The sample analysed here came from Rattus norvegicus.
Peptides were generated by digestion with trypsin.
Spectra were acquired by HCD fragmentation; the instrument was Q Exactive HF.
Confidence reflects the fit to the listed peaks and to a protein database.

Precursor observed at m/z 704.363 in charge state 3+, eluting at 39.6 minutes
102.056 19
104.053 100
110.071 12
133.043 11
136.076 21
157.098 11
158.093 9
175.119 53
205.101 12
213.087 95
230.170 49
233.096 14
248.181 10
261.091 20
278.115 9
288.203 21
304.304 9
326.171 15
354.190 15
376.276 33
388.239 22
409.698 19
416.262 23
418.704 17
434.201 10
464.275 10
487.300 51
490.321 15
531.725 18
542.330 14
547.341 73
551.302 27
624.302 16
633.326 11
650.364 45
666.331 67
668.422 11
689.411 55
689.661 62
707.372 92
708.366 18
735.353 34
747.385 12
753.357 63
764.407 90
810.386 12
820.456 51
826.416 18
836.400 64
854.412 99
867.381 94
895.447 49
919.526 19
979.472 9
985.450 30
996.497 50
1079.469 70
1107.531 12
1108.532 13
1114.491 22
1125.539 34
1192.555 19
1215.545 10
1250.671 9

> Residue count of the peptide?
Residues: 14.

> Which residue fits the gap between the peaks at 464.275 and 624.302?
Gap 160.027: cysteine (C) with carbamidomethylation, residue mass 160.031.

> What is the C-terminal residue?
Lysine, symbol K.

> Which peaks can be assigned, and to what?
376.276 y_1+ +K[TMT6plex]; 490.321 y_2+ +N; 547.341 y_3+ +G; 707.372 y_4+ +C[Carbamidomethyl]; 354.190 y_4++; 820.456 y_5+ +L; 919.526 y_6+ +V; 464.275 b_2+ +[TMT6plex]-AY; 624.302 b_3+ +C[Carbamidomethyl]; 867.381 b_5+ +EN; 1079.469 b_7+ +PD; 1192.555 b_8+ +I; 326.171 int PDI; 102.056 immonium E; 133.043 immonium C(cam); 136.076 immonium Y; 230.170 tag ion

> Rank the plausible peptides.
[TMT6plex]-AYC[Carbamidomethyl]ENPDIVLC[Carbamidomethyl]GNK[TMT6plex] 99%